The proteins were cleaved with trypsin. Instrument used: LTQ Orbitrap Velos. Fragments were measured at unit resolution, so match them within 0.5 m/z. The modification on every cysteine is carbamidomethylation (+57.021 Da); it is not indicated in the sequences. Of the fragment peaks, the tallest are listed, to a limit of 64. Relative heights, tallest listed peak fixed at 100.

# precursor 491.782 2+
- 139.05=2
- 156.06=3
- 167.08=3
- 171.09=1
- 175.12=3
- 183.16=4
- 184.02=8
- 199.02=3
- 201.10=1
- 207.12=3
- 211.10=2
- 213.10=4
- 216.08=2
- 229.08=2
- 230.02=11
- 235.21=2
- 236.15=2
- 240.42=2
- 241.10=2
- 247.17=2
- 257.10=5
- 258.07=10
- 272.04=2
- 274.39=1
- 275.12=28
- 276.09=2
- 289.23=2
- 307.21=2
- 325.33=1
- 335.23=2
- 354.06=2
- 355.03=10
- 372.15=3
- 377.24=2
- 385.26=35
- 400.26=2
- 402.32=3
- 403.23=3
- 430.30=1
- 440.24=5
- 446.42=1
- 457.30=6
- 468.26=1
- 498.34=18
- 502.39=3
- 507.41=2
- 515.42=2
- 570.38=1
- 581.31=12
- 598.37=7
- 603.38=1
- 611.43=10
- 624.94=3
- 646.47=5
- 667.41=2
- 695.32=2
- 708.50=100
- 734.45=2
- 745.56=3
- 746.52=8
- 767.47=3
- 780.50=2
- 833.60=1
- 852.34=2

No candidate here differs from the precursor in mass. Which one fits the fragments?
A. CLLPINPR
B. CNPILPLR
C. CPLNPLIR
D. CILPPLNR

Candidate B.

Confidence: secure
Peak assignments: {"175.12": "y1", "257.10": "b2-H2O", "258.07": "b2-NH3", "275.12": "b2", "355.03": "b3-NH3 or y6++", "372.15": "b3", "385.26": "y3", "457.30": "a4", "498.34": "y4", "581.31": "b5-NH3", "598.37": "b5", "611.43": "y5", "708.50": "y6"}